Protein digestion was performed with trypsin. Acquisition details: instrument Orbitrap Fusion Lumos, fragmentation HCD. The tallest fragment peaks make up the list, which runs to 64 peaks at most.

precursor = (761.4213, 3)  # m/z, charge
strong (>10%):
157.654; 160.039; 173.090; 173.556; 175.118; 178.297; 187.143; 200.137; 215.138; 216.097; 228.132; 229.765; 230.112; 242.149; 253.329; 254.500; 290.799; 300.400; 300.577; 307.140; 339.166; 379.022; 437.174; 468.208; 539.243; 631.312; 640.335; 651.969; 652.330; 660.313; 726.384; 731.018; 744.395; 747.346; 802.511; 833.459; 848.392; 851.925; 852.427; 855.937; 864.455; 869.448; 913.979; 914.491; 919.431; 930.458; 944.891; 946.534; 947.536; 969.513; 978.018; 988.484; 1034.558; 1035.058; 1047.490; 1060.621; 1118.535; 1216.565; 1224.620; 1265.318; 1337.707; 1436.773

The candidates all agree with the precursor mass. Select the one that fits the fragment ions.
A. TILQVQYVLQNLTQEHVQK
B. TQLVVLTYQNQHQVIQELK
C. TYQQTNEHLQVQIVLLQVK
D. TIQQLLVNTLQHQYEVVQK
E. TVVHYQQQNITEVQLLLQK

A. Ion types: b and y; matched: 10 for A, 1 for B, 0 for C, 2 for D and 0 for E.

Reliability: 99%
Identified fragments:
640.335 y5
869.448 y7
1224.620 y10
1337.707 y11
1436.773 y12
864.455 y14 2+
913.979 y15 2+
978.018 y16 2+
1034.558 y17 2+
215.138 b2
852.427 y7-NH3
855.937 y14-NH3 2+
969.513 y16-NH3 2+
187.143 a2
1035.058 y17 2+ 13C